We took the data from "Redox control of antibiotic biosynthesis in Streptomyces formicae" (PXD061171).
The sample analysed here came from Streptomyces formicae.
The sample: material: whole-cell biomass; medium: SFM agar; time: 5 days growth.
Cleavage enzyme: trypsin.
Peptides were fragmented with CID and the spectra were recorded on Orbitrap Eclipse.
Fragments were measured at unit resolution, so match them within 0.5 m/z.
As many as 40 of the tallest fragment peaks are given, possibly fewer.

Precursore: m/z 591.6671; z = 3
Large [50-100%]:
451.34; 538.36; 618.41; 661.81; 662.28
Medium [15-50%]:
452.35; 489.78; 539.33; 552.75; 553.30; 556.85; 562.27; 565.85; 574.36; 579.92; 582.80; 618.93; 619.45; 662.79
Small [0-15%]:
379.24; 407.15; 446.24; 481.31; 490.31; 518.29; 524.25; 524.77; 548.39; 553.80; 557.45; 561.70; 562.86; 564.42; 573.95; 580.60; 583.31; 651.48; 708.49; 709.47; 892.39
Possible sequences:
#1 (+304.21)-ADTGELSSGLSK(+304.21) (prob. 90%)
Formula: C63[13C]14H131N15[15N]4O27
Error: -1.0 ppm
Source protein: Putative RNA polymerase sigma factor (KY5_5390, A0A291QFS2)
Residues: 217-228
Observed mass: 1771.979 Da
Order not fixed by the main ion series: A1-L6
Ion assignments:
y1 451.34
b11++ 662.28
y2 538.36
b10++ 618.41
b9-H2O++ 552.75
y2 isotope 539.33
y1 isotope 452.35
b3-H2O 574.36
b8-H2O++ 524.25
y3 651.48
b9++ 561.70
y4 708.49
b6++ 446.24
a3 564.42